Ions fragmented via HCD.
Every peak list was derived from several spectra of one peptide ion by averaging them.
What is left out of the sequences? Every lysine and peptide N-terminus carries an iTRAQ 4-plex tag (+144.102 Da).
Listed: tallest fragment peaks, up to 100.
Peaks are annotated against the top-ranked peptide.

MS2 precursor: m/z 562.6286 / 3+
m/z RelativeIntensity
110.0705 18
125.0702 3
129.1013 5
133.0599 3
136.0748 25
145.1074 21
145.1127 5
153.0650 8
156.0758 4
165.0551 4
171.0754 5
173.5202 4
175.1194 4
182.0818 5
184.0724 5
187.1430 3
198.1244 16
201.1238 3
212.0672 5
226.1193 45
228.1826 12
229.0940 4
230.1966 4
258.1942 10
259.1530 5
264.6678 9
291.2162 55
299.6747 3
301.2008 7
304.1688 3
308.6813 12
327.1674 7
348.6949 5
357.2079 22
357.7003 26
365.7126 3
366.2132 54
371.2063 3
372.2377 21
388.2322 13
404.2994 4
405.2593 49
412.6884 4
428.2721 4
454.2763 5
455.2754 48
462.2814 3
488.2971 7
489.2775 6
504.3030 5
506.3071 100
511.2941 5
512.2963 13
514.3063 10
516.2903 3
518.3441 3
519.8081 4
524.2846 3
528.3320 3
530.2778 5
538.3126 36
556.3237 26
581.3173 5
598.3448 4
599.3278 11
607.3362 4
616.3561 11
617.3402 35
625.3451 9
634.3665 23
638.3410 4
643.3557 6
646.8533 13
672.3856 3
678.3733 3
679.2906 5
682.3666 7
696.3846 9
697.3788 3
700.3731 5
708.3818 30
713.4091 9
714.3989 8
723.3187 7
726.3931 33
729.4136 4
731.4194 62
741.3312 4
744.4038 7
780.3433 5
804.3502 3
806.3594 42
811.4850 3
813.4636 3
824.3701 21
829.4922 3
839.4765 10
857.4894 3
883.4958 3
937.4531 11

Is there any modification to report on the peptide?
Yes, phosphorylation on T3.

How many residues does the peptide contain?
12 amino acid residues.

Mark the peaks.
{"y1": 291.22, "y2": 405.26, "y3": 506.31, "y4": 634.37, "y5": 731.42, "y5²⁺": 366.21, "b1": 258.19, "b2": 372.24, "b5": 741.33, "y2-NH3": 388.23, "y3-H2O": 488.30, "y3-NH3": 489.28, "y4-H2O": 616.36, "y4-NH3": 617.34, "y4-H2O²⁺": 308.68, "y5-H2O": 713.41, "y5-NH3": 714.40, "y5-H2O²⁺": 357.21, "y5-NH3²⁺": 357.70, "b3-H3PO4": 455.28, "b4-H3PO4": 556.32, "b5-H3PO4": 643.36, "b5-H2O": 723.32, "b6-H3PO4": 744.40, "b6-H2O": 824.37, "b7-H3PO4": 857.49, "b7-H2O": 937.45, "a1": 230.20, "int. PQ-CO": 198.12, "int. PQ": 226.12, "int. PQT": 327.17, "tag ion": 145.11}

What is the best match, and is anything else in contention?
1) INT[Phospho]TSTLPQTNK | 90%

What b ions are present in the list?
b1, b2 and b5.

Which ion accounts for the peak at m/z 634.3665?
m/z 634.3665 is identified as y4, representing the last 4 residues (QTNK), charge 1+.